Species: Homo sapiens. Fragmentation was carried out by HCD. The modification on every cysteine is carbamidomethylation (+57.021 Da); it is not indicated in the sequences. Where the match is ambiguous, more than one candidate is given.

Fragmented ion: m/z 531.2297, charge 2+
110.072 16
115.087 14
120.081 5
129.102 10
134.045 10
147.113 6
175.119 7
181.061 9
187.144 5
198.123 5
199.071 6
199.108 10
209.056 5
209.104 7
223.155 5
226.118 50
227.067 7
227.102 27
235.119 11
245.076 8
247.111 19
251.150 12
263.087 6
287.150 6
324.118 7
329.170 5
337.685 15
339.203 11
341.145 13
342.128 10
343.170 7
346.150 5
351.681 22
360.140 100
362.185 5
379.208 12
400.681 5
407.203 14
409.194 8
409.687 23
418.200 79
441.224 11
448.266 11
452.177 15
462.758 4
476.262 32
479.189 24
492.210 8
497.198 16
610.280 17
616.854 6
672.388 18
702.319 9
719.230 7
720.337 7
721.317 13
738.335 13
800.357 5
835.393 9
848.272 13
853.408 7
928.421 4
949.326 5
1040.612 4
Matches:
  (pyro)-QDPQLHPED	99%
Molecular formula: C45H64N12O18
Calculated monoisotopic mass: 1060.4462 Da
Precursor error: -1.2 ppm
From protein: Large ribosomal subunit protein bL28m (MRPL28, Q13084)
Protein positions: 172-180
Measured neutral mass: 1060.445 Da
Order not fixed by the main ion series: Q1-D2
Ions assigned: 110.072 [immonium H] | 134.045 [y1] | 198.123 [PQ-CO internal] | 199.071 [a2] | 199.108 [PE-CO internal] | 209.056 [b2-H2O] | 223.155 [LH-CO internal] | 226.118 [PQ internal] | 227.067 [b2] | 227.102 [PE internal] | 235.119 [HP internal] | 245.076 [y2-H2O] | 251.150 [LH internal] | 263.087 [y2] | 324.118 [b3] | 339.203 [PQL internal] | 341.145 [DPQ internal] | 342.128 [y3-H2O] | 360.140 [y3] | 379.208 [QLH internal] | 409.194 [y7-H2O++] | 409.687 [y7-NH3++] | 418.200 [y7++] | 452.177 [b4] | 476.262 [PQLH internal] | 479.189 [y4-H2O] | 497.198 [y4] | 610.280 [y5] | 702.319 [b6] | 720.337 [y6-H2O] | 721.317 [y6-NH3] | 738.335 [y6] | 835.393 [y7] | 928.421 [b8]